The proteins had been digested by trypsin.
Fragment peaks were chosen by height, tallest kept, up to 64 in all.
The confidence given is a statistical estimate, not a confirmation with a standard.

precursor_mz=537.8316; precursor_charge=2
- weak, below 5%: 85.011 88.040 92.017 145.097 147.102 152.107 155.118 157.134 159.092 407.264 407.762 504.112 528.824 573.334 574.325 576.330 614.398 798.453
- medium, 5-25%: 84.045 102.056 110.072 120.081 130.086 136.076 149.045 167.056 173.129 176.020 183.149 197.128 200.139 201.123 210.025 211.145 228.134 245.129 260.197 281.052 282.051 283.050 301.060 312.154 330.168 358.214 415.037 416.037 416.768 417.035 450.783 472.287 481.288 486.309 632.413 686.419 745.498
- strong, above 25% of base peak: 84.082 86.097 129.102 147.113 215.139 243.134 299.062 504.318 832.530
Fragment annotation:
84.045 immonium E-H2O
84.082 immonium K-NH3
86.097 immonium L/I
102.056 immonium E
120.081 immonium F
129.102 y1-H2O
130.086 y1-NH3
147.113 y1
173.129 internal SI-CO
201.123 internal SI
215.139 a2
243.134 b2
245.129 internal PF
260.197 y2
312.154 b3-H2O
330.168 b3
358.214 internal PFL
407.264 y3
407.762 y7-H2O++
416.768 y7++
472.287 y8-H2O++
481.288 y8++
486.309 y4-H2O
504.318 y4
528.824 p-H2O++
632.413 y5
745.498 y6
832.530 y7
Plausible peptides:
* LESIKPFLK - 0.99
Mods: none; Formula: C52H87N11O13; Theoretical neutral mass: 1073.6485 Da; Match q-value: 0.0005; Protein's organism: Helicobacter pylori; Residues the ladder does not order: none